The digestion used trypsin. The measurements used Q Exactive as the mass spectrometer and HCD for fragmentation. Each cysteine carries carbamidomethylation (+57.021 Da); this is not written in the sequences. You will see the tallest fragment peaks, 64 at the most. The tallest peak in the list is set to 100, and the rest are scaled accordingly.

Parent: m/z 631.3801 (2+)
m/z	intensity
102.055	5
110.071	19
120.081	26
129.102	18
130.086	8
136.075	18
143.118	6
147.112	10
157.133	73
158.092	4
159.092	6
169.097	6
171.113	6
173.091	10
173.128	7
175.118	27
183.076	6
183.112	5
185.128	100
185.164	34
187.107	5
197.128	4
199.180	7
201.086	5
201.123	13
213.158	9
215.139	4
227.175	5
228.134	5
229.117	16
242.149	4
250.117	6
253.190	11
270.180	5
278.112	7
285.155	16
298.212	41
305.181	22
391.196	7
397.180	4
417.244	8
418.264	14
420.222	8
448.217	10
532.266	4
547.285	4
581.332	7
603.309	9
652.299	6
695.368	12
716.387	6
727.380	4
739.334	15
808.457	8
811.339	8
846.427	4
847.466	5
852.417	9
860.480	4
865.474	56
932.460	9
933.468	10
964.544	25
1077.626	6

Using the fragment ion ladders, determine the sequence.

The uncharged mass of the precursor at m/z 631.3801 (2+) is 1260.746 Da.

y ladder as read from the C-terminus, with water plus a proton (19.018) as the base:
y1 147.112: +128.094 = K
y3 305.181: +158.069 = a gap (could be A + S, or G + T, in either order)
y4 418.264: +113.083 = L/I
y5 581.332: +163.068 = Y
y6 695.368: +114.036 = N
y7 808.457: +113.089 = L/I
y8 865.474: +57.017 = G
y9 964.544: +99.070 = V
y10 1077.626: +113.082 = L/I
How far from the last y ion to MH+? 184.13 = a gap (could be A + L/I, in either order)

b series, read from the N-terminus, starting from a proton (1.007):
b2 185.128: +184.121 = a gap (could be A + L/I, in either order)
b3 298.212: +113.084 = L/I

Reading, N- to C-terminus: [184.121]LVGLNYL[158.069]K (unresolved stretches are given as masses). Mass does not tell L from I, so L stands for either.

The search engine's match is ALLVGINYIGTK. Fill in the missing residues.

184.121 Da is AL, whose residues add up to 184.121.
158.069 Da is GT, whose residues add up to 158.069.
Its calculated mass is 1260.744 Da, and the precursor gives 1260.746.

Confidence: firm, 99%
Marked peaks:
129.102  y1-H2O
130.086  y1-NH3
136.075  Y immonium
143.118  int. GI-CO
147.112  y1
157.133  a2
171.113  int. GI
185.128  b2
185.164  int. LV-CO
199.180  int. LL-CO
213.158  int. LV
227.175  int. LL
228.134  int. IN
250.117  int. NY-CO
270.180  int. LVG
278.112  int. NY
285.155  int. GIN
298.212  b3
305.181  y3
391.196  int. INY
418.264  y4
448.217  int. GINY
581.332  y5
695.368  y6
808.457  y7
847.466  y8-H2O
865.474  y8
964.544  y9
1077.626  y10